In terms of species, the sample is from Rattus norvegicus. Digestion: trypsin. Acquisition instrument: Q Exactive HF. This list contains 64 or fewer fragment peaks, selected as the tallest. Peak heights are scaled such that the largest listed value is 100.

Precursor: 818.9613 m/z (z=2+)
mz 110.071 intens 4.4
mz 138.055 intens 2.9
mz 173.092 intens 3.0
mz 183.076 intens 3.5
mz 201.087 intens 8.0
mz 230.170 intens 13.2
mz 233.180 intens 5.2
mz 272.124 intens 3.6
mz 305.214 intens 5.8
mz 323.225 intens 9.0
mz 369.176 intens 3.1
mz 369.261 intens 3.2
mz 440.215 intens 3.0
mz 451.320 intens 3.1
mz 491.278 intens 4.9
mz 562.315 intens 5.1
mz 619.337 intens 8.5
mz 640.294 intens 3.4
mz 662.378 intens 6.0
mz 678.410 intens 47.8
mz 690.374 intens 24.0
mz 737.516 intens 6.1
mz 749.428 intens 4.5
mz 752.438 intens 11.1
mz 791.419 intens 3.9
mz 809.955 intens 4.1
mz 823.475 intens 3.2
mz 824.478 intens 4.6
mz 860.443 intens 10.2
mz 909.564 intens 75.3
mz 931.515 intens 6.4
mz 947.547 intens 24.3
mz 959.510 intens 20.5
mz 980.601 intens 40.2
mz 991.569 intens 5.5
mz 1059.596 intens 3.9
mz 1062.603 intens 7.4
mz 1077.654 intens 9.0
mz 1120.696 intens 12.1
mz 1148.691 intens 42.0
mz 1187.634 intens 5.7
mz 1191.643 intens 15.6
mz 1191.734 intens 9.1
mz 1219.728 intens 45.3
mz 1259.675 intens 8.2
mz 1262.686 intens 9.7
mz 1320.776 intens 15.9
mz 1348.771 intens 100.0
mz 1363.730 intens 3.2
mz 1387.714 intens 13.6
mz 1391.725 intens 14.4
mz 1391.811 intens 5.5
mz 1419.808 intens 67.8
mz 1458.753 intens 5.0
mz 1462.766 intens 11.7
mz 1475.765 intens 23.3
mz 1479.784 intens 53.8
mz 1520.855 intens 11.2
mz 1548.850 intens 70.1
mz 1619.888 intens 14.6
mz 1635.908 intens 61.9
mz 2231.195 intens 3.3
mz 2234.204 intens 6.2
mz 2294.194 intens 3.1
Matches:
1. [+304.2071]-GEAGAP[+15.9949]GVP[+15.9949]GGK[+304.2071] [0.40]
Precursor neutral mass: 1635.908 Da
Explained peaks:
305.214,tag ion
451.320,y1
491.278,b2
562.315,b3
619.337,b4
662.378,a5
678.410,y4
690.374,b5
809.955,p-H2O++
860.443,b7
931.515,a8
947.547,y7
959.510,b8